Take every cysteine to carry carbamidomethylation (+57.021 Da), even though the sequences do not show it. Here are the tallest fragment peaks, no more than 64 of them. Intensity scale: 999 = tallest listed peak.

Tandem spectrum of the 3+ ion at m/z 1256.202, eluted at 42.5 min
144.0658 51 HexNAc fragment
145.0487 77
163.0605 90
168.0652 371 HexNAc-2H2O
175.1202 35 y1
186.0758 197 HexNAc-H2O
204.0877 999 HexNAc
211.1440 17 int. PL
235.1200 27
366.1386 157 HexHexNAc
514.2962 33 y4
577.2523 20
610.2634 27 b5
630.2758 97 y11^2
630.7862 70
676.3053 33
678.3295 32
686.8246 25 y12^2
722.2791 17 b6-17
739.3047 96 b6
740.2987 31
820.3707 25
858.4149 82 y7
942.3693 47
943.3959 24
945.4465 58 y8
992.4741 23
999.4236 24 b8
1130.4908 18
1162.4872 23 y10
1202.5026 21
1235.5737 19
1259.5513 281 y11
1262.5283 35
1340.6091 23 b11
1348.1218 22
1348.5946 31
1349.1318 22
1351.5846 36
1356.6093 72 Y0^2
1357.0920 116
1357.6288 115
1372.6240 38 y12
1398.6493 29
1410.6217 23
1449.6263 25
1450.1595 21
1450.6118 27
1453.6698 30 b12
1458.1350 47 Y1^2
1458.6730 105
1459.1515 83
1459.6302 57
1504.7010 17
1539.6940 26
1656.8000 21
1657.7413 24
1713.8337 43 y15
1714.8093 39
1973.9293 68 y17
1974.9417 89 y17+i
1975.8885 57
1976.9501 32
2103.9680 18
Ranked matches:
  N(HexNAc2Hex4)ETQHEPYPLMLPGCSPSCPLER, 0.90
Modifications: an N-glycan of composition HexNAc2Hex4 on N1
Molecular formula: C155H244N34O68S3
Explained intensity: 66%
Cleavages seen: 10 of 22
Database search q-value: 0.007
From protein: Prostatic acid phosphatase (ACP3, P15309)
Location: 333-355
Species: Homo sapiens
Stretches of unproven order: N1-H5, P7-Y8, P9-M11, G14-C15, P17-C19, P20-E22

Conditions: The sample derives from Homo sapiens. Experimental condition: material: seminal plasma; clinical group: healthy normozoospermic fertile. The enzyme used for digestion was trypsin. Spectra from Q Exactive HF.